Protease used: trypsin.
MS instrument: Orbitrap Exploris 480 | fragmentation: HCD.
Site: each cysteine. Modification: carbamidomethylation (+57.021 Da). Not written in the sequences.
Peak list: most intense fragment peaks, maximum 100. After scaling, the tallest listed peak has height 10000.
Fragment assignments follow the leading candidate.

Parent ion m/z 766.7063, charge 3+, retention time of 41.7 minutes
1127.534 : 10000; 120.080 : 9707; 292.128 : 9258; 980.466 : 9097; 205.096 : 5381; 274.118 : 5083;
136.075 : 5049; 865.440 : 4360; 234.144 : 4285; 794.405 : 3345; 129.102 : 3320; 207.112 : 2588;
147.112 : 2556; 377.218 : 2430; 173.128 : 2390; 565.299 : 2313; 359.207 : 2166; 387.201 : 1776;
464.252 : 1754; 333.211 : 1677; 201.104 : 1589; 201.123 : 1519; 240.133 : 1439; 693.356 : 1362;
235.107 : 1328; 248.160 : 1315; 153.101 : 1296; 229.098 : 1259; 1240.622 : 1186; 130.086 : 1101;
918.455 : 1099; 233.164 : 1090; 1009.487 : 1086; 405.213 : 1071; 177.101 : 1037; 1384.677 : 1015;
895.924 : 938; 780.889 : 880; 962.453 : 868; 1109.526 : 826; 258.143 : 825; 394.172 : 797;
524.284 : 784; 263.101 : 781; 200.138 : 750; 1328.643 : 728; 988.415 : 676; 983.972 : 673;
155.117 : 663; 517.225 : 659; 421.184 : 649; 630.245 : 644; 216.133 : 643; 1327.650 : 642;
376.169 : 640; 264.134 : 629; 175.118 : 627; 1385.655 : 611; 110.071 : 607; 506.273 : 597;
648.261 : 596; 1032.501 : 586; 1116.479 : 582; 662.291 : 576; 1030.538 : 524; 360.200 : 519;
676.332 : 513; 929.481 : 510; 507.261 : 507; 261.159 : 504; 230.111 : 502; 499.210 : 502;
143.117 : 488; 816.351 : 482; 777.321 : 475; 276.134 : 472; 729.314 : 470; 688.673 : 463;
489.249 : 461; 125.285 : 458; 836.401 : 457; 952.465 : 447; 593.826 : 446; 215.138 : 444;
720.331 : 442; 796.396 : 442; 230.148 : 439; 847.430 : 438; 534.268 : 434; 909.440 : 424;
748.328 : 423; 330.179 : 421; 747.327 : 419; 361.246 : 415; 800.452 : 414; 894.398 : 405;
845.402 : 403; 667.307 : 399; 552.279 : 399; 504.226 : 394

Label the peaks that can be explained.
y1: 147.11
y2: 248.16
y3: 361.25
y6: 800.45
y7: 929.48
y8: 1030.54
y13(2+): 780.89
y15(2+): 918.46
y16(2+): 983.97
y17(2+): 1032.50
y17(3+): 688.67
b2: 235.11
y1-H2O: 129.10
y1-NH3: 130.09
y2-H2O: 230.15
y8-NH3(2+): 507.26
y11-H2O: 1384.68
y14-NH3(2+): 836.40
y15-H2O(2+): 909.44
a2: 207.11
internal PMF: 376.17
internal PMFQ: 504.23
internal PMFQTG: 662.29
Imm-F: 120.08
Imm-Y: 136.08

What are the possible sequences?
YAPMFQTGEDKTEYYLLTK
Posterior probability: 0.99